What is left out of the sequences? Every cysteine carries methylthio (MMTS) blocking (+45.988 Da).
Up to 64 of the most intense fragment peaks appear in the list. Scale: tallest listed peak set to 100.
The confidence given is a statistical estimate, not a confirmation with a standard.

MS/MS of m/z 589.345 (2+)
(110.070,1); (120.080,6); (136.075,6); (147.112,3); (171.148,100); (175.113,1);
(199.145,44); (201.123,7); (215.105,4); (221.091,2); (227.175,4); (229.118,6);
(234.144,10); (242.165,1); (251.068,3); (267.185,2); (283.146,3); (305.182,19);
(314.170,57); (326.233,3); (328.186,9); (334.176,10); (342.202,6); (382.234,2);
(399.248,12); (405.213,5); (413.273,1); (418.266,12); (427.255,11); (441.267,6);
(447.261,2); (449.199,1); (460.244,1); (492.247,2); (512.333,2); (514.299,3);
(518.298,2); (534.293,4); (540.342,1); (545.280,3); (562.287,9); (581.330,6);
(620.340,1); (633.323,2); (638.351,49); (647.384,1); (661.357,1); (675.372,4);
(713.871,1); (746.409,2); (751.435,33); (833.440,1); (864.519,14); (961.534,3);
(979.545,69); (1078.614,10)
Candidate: VVDLLGYIASK (very high)
Modified residues: none
Molecular formula: C55H92N12O16
Intensity explained: 87%
Bonds covered: 10 of 10
From protein: Glyceraldehyde-3-phosphate dehydrogenase (HPBE_LOCUS4042, A0A3P7XJP6)
Protein positions: 330-340
Order not shown by the fragments: none
Peak identities: 136.075 is Y immonium; 147.112 is y(1); 171.148 is a(2); 199.145 is b(2); 201.123 is DL-CO internal; 221.091 is GY internal; 227.175 is LL internal; 229.118 is DL internal; 234.144 is y(2); 305.182 is y(3); 314.170 is b(3); 328.186 is VDL internal; 334.176 is LGY internal; 342.202 is DLL internal; 405.213 is GYIA internal; 418.266 is y(4); 427.255 is b(4); 441.267 is VDLL internal; 447.261 is LLGY internal; 540.342 is b(5); 581.330 is y(5); 620.340 is y(6)-H2O; 638.351 is y(6); 751.435 is y(7); 864.519 is y(8); 961.534 is y(9)-H2O; 979.545 is y(9); 1078.614 is y(10)

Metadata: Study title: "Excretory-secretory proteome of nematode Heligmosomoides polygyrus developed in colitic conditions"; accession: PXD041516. Sampled organism(s): Heligmosomoides polygyrus bakeri. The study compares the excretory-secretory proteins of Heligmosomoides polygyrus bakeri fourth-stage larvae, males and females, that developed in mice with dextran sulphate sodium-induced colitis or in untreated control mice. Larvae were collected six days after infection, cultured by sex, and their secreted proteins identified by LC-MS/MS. Conditions of this sample: material: excretory-secretory products; time: L4 stage (6 days post infection). Proteins were proteolysed with trypsin. Source instrument: LTQ Orbitrap Elite.